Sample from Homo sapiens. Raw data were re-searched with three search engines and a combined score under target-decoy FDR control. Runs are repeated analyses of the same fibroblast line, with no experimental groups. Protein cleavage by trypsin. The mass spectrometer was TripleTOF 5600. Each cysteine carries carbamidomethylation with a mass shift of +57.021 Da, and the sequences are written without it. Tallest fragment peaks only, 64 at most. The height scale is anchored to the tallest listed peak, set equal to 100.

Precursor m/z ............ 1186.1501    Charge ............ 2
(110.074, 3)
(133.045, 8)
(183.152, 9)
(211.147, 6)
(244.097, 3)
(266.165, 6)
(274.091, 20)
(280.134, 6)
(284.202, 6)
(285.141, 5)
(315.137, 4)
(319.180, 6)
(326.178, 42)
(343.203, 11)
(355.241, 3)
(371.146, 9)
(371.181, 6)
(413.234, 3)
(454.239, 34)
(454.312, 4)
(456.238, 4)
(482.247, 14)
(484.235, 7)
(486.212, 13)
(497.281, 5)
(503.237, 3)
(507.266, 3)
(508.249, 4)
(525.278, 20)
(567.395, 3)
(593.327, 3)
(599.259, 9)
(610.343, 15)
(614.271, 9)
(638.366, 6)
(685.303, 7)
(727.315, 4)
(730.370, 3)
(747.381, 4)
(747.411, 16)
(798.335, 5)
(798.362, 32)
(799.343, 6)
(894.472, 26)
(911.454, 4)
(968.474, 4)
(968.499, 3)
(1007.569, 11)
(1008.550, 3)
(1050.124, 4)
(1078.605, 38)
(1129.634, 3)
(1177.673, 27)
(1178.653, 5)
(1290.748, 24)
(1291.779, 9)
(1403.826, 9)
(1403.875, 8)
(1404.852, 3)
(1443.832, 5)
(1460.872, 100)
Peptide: [+42.0106]-ACPLDQAIGLLVAIFHKYSGR - very likely, 90%
Elemental formula: C108H171N29O29S
Calculated mass: 2370.2518 Da
Matched intensity: 53%
Cleavages seen: 18 of 20
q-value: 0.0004
Protein match: Protein S100-A6 (S100A6, P06703)
Residues: 2-22
Fragment matches:
y3: 319.180
y4: 482.247
y5: 610.343
y6: 747.381
y7: 894.472
y8: 1007.569
y9: 1078.605
y10: 1177.673
y11: 1290.748
y12: 1403.826
y13: 1460.872
y20++: 1129.634
b2: 274.091
b3: 371.146
b4: 484.235
b5: 599.259
b6: 727.315
b7: 798.335
b8: 911.454
b9: 968.474
y6-NH3: 730.370
y13-NH3: 1443.832
imm. H: 110.074
imm. C(cam): 133.045